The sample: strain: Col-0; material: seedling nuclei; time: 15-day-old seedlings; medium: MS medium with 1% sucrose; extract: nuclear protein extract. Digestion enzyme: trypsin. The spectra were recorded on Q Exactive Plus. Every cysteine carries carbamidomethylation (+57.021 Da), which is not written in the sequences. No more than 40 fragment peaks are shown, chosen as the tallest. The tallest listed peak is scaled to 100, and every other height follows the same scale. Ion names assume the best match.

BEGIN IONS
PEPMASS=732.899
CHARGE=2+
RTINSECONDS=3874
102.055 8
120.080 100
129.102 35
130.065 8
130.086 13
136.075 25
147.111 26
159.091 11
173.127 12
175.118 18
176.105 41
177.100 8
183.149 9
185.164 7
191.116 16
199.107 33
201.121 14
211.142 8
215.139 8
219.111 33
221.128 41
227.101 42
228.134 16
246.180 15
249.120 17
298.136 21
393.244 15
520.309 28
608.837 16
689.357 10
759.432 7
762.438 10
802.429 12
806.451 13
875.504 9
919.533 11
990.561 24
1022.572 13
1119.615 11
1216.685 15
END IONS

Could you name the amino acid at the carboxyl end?
K = lysine.

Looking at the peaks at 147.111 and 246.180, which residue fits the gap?
Gap 99.069: valine (V), residue mass 99.068.

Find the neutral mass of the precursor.
Subtract 1.00728 from the m/z and multiply the result by 2: 1463.783 Da.

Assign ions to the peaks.
y1 at 147.111 | y2 at 246.180 | y3 at 393.244 | y6 at 806.451 | y7 at 919.533 | y8 at 990.561 | y9 at 1119.615 | y10 at 1216.685 | y10++ at 608.837 | b2 at 249.120 | y1-H2O at 129.102 | y1-NH3 at 130.086 | a2 at 221.128 | internal-TP at 199.107 | internal-PE at 227.101 | internal-LN at 228.134 | internal-PEA at 298.136 | E immonium at 102.055 | F immonium at 120.080 | W immonium at 159.091

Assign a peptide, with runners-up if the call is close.
FTPEALNWLFVK
Certainty: 99%

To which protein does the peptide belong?
Uncharacterized protein (C24_LOCUS16211, A0A5S9XMB3), residues 172 to 183 (shared; other genes: 7).

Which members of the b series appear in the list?
b2.

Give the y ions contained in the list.
y1, y2, y3, y6, y7, y8, y9 and y10.